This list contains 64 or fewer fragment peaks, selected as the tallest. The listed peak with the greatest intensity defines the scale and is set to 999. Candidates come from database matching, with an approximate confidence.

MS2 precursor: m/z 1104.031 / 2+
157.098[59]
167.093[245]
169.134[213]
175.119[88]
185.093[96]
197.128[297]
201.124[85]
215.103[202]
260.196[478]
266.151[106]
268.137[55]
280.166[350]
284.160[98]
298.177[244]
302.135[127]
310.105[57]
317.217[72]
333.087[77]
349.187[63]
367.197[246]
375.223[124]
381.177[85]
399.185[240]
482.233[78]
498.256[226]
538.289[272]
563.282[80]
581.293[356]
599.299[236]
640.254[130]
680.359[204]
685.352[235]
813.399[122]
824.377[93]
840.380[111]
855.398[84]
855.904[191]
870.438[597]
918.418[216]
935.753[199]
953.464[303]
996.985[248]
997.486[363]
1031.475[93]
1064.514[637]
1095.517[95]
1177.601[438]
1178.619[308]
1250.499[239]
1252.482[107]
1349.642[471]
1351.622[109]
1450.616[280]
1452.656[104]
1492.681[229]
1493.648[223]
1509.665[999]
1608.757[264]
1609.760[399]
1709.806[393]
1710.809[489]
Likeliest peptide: VDSPVTVC(cam)GDIH(cam)GQFYDLK (90%)
Modifications: carbamidomethylation on C8 and carbamidomethylation on H12 | Chemical formula: C97H147N25O32S | Theoretical neutral mass: 2206.0365 Da | Explained intensity: 76% | Bonds covered: 15 of 18 | Protein match: Serine/threonine-protein phosphatase 4 catalytic subunit (PPP4C, P60510) | Protein positions: 45-63 | Organism: Homo sapiens | Measured neutral mass: 2206.047 Da | Residues the ladder does not order: V1-D2, G9-D10, L18-K19
Fragment assignments:
260.196	y2
375.223	y3
538.289	y4
685.352	y5
813.399	y6
870.438	y7
1064.514	y8
1177.601	y9
1349.642	y11
1509.665	y12
1608.757	y13
1709.806	y14
855.398	y14++
953.464	y16++
996.985	y17++
215.103	b2
302.135	b3
399.185	b4
498.256	b5
599.299	b6
1492.681	y12-NH3
381.177	b4-H2O
581.293	b6-H2O
680.359	b7-H2O
840.380	b8-H2O
1095.517	prec-NH3++
157.098	SP-CO internal
169.134	PV-CO internal
185.093	SP internal
197.128	PV internal
201.124	VT internal
266.151	SPV-H2O internal
280.166	PVT-H2O internal
284.160	SPV internal
298.177	PVT internal
333.087	C(cam)GD internal
997.486	y17++ isotope
1609.760	y13 isotope
1710.809	y14 isotope

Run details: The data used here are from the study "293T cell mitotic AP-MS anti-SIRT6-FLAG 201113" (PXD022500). The material is from Homo sapiens. Experimental condition: strain: HEK293T; material: cells; treatment: paclitaxel (mitotic arrest); time: mitosis; medium: DMEM with 10% fetal bovine serum; extract: anti-FLAG immunoprecipitation, in-gel digest. Proteins were digested with trypsin. MS/MS on Q Exactive HF, fragmentation by HCD.